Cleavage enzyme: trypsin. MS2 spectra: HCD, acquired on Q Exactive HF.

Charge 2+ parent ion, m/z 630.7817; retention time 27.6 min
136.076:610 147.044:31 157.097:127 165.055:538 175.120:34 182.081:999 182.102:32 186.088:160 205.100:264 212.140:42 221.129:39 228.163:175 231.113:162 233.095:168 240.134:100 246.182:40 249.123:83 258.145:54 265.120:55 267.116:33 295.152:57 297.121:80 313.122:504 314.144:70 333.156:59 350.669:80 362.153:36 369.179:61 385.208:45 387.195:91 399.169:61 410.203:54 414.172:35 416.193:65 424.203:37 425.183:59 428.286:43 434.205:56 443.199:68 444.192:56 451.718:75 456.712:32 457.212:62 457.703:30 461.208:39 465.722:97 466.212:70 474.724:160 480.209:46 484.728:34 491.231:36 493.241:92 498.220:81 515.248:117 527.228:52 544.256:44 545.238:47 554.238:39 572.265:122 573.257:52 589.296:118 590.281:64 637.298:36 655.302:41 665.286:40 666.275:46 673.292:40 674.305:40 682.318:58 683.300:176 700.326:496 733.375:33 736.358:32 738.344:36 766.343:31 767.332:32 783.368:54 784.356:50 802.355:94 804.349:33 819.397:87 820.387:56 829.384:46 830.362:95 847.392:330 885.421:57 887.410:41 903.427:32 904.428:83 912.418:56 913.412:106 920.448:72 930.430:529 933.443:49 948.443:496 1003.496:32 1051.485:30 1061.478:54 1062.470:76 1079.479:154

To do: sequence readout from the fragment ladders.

With a charge of 2+, the precursor at m/z 630.7817 amounts to 1259.549 Da as a neutral molecule.

y series, read from the C-terminus, starting from water plus a proton (19.018):
y1 182.081: +163.063 = Y
y2 313.122: +131.041 = M
y3 414.172: +101.050 = T
Delta (MH+ - last y): 846.38 = an open gap

The b series goes from the N-terminus, and its starting value is a proton (1.007):
b2 258.145: +257.138 = possibly E + K, or R + T (order not shown)
b3 387.195: +129.050 = E
b4 515.248: +128.053 = Q
b5 572.265: +57.017 = G
b6 700.326: +128.061 = Q
b7 847.392: +147.066 = F
b8 948.443: +101.051 = T
b9 1079.479: +131.036 = M
The gap from the last b ion to the whole peptide (MH+, less water) is 163.07, which corresponds to Y

So far the sequence reads (257.138 Da)EQGQFTMY, with masses in place of the unread parts.

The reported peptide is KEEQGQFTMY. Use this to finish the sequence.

KE accounts for the 257.138 gap (calc. 257.138).
Its calculated mass is 1259.549 Da, and the precursor gives 1259.549.

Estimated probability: 0.99
Fragment assignments: 136.08 imm(Y); 182.08 y1; 186.09 internal-QG; 205.10 internal-TM-CO; 221.13 internal-FT-CO; 231.11 internal-FT-H2O; 233.10 internal-TM; 240.13 b2-H2O; 249.12 internal-FT; 258.15 b2; 313.12 y2; 314.14 internal-QGQ; 333.16 internal-GQF; 350.67 b6²⁺; 369.18 b3-H2O; 387.20 b3; 414.17 y3; 424.20 b7²⁺; 434.21 internal-GQFT; 465.72 b8-H2O²⁺; 466.21 b8-NH3²⁺; 474.72 b8²⁺; 498.22 b4-NH3; 515.25 b4; 572.27 b5; 682.32 b6-H2O; 683.30 b6-NH3; 700.33 b6; 819.40 a7; 829.38 b7-H2O; 830.36 b7-NH3; 847.39 b7; 920.45 a8; 930.43 b8-H2O; 948.44 b8; 1051.49 a9; 1061.48 b9-H2O; 1062.47 b9-NH3; 1079.48 b9